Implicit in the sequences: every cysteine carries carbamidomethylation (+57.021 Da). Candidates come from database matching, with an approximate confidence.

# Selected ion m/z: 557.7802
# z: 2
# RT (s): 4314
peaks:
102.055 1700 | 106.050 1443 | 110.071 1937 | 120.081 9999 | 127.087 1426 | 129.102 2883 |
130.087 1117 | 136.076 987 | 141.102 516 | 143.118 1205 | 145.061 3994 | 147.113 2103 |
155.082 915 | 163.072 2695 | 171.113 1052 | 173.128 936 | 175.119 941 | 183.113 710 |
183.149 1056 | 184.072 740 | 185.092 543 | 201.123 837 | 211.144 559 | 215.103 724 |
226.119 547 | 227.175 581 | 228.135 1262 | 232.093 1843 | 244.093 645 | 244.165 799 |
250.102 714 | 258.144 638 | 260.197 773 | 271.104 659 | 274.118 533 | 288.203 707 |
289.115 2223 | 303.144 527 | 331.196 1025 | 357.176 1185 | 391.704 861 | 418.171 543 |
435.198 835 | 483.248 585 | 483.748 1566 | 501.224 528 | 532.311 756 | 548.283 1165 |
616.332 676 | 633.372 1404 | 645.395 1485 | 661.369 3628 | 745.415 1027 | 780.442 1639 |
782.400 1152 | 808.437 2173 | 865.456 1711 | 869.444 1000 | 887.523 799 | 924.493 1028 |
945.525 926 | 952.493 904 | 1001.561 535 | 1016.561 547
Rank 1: YRDLLFGSGS [high, 99%]
PTMs: none | Calculated monoisotopic mass: 1113.5455 Da | Intensity explained: 48% | Bond coverage: 7 of 9 | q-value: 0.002 | Source protein: Beta-hexosaminidase subunit alpha (HEXA, P06865) | Organism: Homo sapiens | Neutral mass: 1113.546 Da
Annotated peaks: 120.081: immonium F, 145.061: y2-H2O, 661.369: b5, 163.072: y2, 289.115: y4-H2O, 808.437: b6, 232.093: y3-H2O, 865.456: b7, 780.442: a6, 106.050: y1, 633.372: a5, 548.283: b4, 924.493: a8, 136.076: immonium Y, 952.493: b8, 435.198: b3, 250.102: y3, 227.175: internal LL, 418.171: b3-NH3, 303.144: b2-NH3

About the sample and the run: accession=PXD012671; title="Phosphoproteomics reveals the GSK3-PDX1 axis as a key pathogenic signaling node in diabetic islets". The study's record names Homo sapiens and Mus musculus. Sample details: material: pancreatic islets. The protease used was trypsin. These are HCD spectra acquired on Q Exactive.